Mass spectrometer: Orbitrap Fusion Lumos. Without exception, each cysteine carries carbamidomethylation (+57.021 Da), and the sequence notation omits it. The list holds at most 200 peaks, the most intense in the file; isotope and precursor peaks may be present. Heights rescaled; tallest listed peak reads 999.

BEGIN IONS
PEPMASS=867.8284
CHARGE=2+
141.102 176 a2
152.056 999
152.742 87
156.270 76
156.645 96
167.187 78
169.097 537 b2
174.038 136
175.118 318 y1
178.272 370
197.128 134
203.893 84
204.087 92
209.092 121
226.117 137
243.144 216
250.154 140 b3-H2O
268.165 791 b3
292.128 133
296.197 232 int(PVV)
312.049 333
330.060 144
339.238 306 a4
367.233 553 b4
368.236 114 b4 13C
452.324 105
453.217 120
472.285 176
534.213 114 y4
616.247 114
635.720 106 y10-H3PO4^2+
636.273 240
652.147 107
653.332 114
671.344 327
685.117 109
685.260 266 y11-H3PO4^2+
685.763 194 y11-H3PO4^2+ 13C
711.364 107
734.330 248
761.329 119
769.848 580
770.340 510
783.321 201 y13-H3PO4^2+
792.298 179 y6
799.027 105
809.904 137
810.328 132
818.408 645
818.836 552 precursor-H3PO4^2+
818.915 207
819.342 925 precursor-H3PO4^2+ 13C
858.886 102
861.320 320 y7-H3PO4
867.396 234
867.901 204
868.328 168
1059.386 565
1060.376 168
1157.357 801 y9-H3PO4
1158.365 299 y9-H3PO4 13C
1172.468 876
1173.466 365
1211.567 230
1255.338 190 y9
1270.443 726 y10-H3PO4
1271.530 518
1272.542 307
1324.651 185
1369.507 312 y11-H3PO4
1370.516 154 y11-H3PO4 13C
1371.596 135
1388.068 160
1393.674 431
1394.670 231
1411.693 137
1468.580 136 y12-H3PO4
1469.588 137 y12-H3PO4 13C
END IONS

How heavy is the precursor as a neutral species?
Result 1733.642 Da; calc: (m/z − 1.00728) × 2.

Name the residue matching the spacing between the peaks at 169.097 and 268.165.
Observed 99.068, residue mass 99.068, matched to valine (V).

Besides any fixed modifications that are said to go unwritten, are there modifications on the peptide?
Yes. To report: phosphorylation on S6 and phosphorylation on S8.

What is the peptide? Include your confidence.
APVVIS[Phospho]ES[Phospho]EEDEDR
Confidence: near certain, 99%

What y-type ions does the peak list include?
y1, y4, y6 and y9.

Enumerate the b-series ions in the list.
b2, b3 and b4.

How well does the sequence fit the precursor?
By calculation the m/z is 867.8290, which means an error of -0.7 ppm.